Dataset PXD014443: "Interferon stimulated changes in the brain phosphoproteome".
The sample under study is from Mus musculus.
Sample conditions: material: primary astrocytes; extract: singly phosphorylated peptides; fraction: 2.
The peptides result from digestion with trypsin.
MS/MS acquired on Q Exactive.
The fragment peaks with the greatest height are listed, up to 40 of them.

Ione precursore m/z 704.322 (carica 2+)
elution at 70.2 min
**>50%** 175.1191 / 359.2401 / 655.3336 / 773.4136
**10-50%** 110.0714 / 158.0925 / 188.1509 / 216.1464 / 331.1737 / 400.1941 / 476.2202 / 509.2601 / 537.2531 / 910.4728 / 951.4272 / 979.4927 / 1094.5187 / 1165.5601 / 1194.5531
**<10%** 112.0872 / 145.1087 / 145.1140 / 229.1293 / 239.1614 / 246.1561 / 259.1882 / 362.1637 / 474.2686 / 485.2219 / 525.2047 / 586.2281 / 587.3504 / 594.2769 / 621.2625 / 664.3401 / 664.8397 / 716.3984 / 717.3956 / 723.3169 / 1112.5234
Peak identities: y1 = 175.1191, y2 = 246.1561, y3 = 359.2401, y4 = 474.2686, y5 = 587.3504, y6 = 716.3984, y7 = 773.4136, y8 = 910.4728, b1 = 216.1464, b2 = 331.1737, b8 2+ = 525.2047, y1-NH3 = 158.0925, y2-NH3 = 229.1293, y9-H3PO4 = 979.4927, y10-H3PO4 = 1094.5187, b3-H3PO4 = 400.1941, b4-H3PO4 = 537.2531, b5-H3PO4 = 594.2769, b6-H3PO4 = 723.3169, b6-H3PO4 2+ = 362.1637, b8-H3PO4 = 951.4272, b8-H3PO4 2+ = 476.2202, a1 = 188.1509, precursor-H3PO4 2+ = 655.3336, Imm-H = 110.0714, Imm-R-NH3 = 112.0872, intact tag = 145.1087
Proposed peptide: [iTRAQ4plex]-ADS[Phospho]HGELDLAR
Confidence in the match: high
Mods: an iTRAQ 4-plex tag on the N-terminus and phosphorylation on S3
Molecular formula: C52[13C]3H91N17[15N]O23P
Calculated monoisotopic mass: 1406.6313 Da
Matched intensity: 83%
Bond coverage: 10 of 10
Neutral mass: 1406.629 Da
Order taken from the database: none